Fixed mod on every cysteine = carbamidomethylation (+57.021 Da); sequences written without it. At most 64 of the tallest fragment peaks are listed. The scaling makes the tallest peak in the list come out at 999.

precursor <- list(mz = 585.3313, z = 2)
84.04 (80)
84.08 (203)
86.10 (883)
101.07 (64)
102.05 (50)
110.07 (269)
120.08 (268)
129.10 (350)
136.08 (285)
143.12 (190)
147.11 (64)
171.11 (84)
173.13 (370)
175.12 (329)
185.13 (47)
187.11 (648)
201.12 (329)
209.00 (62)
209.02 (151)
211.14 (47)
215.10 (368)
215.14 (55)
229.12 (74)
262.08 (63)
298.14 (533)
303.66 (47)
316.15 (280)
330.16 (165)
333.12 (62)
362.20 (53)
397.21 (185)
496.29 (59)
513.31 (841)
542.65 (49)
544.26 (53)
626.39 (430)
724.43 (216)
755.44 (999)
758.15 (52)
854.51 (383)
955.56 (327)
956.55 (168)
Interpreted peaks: 84.04 (imm(E-18)); 86.10 (imm(L/I)); 101.07 (imm(Q)); 102.05 (imm(E)); 173.13 (internal-VT-28); 175.12 (y1); 187.11 (a2); 201.12 (internal-VT); 211.14 (internal-IP); 215.10 (b2); 229.12 (internal-VE); 298.14 (b3-18); 316.15 (b3); 330.16 (internal-TVE); 397.21 (b4-18); 496.29 (y4-17); 513.31 (y4); 544.26 (b5); 626.39 (y5); 755.44 (y6); 854.51 (y7)
Candidates:
  DVTVEIPLQR (confidence 99%)
Mass error: +2.4 ppm
Share of listed intensity explained: 70%
Bond coverage: 6 of 9
Observed mass: 1168.648 Da
Residues whose order the peaks leave open: D1-V2, P7-Q9

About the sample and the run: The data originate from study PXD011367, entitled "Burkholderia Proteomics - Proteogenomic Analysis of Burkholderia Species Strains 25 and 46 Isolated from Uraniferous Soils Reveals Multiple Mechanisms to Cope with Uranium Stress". The sample was obtained from Burkholderia sp. H5.7(2011). Sample details: strain: SRS-46; genome: SAMN08567954; material: cells; treatment: uranyl nitrate; dose: 1000 µM uranium; time: 1 day; medium: 4 M medium with 0.04% yeast extract. Digested with trypsin. The mass spectrometer used for acquisition was Q Exactive.